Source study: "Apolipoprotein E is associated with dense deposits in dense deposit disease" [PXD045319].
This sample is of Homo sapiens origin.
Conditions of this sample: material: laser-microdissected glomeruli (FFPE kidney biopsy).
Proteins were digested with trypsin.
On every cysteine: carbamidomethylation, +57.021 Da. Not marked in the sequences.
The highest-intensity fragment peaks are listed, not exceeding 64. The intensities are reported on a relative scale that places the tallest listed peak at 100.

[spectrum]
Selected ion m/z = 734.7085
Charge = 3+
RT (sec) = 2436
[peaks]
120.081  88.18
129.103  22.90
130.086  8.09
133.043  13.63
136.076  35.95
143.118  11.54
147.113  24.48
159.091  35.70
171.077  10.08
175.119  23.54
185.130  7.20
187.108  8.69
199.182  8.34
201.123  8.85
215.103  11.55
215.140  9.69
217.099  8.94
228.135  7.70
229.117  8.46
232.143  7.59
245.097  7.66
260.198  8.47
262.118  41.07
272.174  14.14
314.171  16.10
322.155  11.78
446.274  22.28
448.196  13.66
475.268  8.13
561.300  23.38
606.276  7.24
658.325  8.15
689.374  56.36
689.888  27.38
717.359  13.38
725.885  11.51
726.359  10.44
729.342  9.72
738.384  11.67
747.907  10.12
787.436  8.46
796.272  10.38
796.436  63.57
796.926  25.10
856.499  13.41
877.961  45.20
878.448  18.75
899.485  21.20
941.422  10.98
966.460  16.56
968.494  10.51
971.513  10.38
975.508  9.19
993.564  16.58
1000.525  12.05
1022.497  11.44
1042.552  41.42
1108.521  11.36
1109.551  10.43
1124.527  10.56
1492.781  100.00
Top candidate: FNWYVDGVEVHNAK(ac)TKPR
Conf.: about even
Close rivals: FNWYVDGVEVHNAKTK(ac)PR (less likely)
Neutral mass: 2201.104 Da
Peak annotations, assuming the first: 120.081 is immonium F, 136.076 is immonium Y, 143.118 is immonium K(ac), 159.091 is immonium W, 175.119 is y1, 187.108 is int(VD-CO), 201.123 is int(VE-CO), 215.103 is int(VD), 229.117 is int(VE), 245.097 is b2-NH3, 262.118 is b2, 272.174 is y2, 448.196 is b3, 689.374 is y12 2+, 738.384 is y13-NH3 2+, 787.436 is y14-H2O 2+, 796.436 is y14 2+, 856.499 is y7, 877.961 is y15 2+, 993.564 is y8, 1492.781 is y13